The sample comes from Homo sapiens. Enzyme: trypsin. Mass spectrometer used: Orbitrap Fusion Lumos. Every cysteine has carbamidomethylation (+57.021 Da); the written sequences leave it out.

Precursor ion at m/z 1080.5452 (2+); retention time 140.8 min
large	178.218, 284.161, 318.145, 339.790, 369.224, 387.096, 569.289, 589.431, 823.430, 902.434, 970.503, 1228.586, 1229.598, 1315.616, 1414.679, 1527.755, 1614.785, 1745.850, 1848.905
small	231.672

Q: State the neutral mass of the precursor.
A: 2159.076 Da, where the mass equals 2 times (m/z − 1.00728).

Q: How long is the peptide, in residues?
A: It has 19 residues.

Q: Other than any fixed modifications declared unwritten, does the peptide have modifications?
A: No, there is none to report.

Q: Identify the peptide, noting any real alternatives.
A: TSLIMSLVSEEFPEEVPPR - high

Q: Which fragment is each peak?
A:
284.161	b3-H2O+
369.224	y3+
823.430	y7+
970.503	y8+
1228.586	y10+
1229.598	y10+ 13C
1315.616	y11+
1414.679	y12+
1527.755	y13+
1614.785	y14+
1745.850	y15+

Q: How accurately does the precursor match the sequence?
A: Taking 1080.5483 as the calculated m/z, the error equals -2.9 ppm.

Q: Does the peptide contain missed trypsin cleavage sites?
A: None were missed.